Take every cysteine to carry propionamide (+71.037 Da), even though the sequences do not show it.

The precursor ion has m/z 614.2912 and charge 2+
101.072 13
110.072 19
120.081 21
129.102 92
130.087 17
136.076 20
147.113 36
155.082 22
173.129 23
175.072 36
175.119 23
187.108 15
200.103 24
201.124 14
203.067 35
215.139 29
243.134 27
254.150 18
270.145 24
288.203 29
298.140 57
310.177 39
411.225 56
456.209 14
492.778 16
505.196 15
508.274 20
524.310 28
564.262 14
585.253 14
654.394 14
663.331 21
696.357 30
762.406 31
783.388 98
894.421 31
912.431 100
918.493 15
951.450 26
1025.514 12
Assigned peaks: y1 at 147.113 | y2 at 310.177 | y3 at 411.225 | y4 at 524.310 | y6 at 696.357 | y7 at 783.388 | y8 at 912.431 | y9 at 1025.514 | b2 at 203.067 | y1-H2O at 129.102 | y1-NH3 at 130.087 | y8-H2O at 894.421 | b3-H2O at 298.140 | a2 at 175.072 | internal SI-CO at 173.129 | internal SI at 201.124 | internal IT at 215.139 | internal IE at 243.134 | imm(Y) at 136.076
Hits: {"DSIESGDITYK": 0.99}
Calculated mass: 1226.5667 Da | Share of listed intensity explained: 66% | Cleavages seen: 8 of 10 | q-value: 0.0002 | Observed mass: 1226.568 Da | Order not shown by the fragments: D1-S2, G6-D7

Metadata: Proteins were subjected to digestion with trypsin. The peptides were measured on Q Exactive.